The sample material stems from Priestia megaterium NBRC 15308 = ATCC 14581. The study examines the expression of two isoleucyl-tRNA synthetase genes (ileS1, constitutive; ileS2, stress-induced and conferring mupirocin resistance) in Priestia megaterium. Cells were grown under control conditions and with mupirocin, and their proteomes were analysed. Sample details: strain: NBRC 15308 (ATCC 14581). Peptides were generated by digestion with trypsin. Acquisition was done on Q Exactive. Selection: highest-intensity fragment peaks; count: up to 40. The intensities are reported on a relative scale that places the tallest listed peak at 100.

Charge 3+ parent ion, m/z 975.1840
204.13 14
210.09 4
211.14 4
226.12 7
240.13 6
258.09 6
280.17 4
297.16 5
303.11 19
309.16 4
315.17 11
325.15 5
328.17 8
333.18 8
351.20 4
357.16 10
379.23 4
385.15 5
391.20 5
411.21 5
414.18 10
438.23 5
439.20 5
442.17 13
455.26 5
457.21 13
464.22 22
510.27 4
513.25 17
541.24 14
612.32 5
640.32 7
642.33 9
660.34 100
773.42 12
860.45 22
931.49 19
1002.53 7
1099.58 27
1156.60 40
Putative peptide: GNMVGVVTNGTAVLGLGNIGPAASLPVMEGK [90%]
PTMs: none; Chemical formula: C126H215N35O40S2; Monoisotopic mass: 2922.5307 Da; Precursor mass error: -0.2 ppm; Intensity explained: 78%; Backbone bonds with an ion: 11 of 30; Organism: Priestia megaterium; Order not fixed by the main ion series: G1-M3, V4-I19, P26-V27, G30-K31
Peak annotations:
204.13 14 y2
210.09 4 n/a
211.14 4 internal LP
226.12 7 internal GPA
240.13 6 internal PAA
258.09 6 n/a
280.17 4 n/a
297.16 5 internal GPAA
303.11 19 b3
309.16 4 n/a
315.17 11 y3-18
325.15 5 n/a
328.17 8 internal PVM
333.18 8 y3
351.20 4 n/a
357.16 10 n/a
379.23 4 n/a
385.15 5 b4-17
391.20 5 n/a
411.21 5 n/a
414.18 10 n/a
438.23 5 n/a
439.20 5 n/a
442.17 13 b5-17
455.26 5 n/a
457.21 13 internal PVME
464.22 22 y4
510.27 4 n/a
513.25 17 n/a
541.24 14 b6-17
612.32 5 n/a
640.32 7 n/a
642.33 9 y6-18
660.34 100 y6
773.42 12 y7
860.45 22 y8
931.49 19 y9
1002.53 7 y10
1099.58 27 y11
1156.60 40 y12